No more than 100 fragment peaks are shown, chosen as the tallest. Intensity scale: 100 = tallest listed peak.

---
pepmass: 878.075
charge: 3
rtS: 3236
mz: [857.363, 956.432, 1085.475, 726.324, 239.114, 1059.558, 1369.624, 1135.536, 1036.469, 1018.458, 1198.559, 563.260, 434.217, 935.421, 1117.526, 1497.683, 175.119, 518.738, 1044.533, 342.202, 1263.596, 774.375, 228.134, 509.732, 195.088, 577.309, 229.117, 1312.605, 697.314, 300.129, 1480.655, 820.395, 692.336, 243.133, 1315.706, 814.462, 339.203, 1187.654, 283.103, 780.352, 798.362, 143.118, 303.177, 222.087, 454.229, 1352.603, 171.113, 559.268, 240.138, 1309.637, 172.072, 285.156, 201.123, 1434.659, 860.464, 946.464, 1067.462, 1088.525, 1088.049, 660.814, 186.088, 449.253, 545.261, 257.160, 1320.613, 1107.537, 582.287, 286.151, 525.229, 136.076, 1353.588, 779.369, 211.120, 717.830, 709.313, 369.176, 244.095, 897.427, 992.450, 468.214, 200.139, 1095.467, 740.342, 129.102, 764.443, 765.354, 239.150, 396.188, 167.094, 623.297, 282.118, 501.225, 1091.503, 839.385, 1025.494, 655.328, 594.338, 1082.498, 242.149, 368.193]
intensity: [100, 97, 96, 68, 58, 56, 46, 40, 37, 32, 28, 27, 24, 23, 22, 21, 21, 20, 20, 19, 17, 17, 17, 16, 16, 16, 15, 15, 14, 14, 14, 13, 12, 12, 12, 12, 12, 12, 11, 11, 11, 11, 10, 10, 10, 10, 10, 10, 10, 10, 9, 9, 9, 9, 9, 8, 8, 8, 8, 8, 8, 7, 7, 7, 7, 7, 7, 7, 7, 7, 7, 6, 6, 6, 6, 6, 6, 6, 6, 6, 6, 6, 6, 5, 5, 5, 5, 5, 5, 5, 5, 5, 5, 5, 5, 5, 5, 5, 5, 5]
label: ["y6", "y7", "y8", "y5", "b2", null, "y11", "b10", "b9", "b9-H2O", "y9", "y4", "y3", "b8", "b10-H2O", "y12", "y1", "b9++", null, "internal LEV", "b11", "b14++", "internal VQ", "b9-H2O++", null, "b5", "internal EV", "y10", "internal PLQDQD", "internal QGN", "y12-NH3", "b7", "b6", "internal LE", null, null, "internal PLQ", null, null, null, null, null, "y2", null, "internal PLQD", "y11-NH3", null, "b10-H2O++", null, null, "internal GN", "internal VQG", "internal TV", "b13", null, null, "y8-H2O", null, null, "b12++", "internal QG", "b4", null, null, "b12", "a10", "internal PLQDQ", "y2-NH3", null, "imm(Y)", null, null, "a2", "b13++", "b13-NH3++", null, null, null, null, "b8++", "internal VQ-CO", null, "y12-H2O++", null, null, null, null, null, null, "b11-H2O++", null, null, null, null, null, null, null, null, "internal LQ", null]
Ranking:
1. THPLQDQDTVQGNLEVMYEMQR [0.99]
Modifications: none
Share of listed intensity explained: 75%
Order not shown by the fragments: T1-H2, P3-L4

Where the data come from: Sample conditions: organism: Metallosphaera javensis; material: whole cells; treatment: none (host monoculture). Proteins were digested with trypsin. Fragmentation: HCD; instrument: Orbitrap Exploris 480.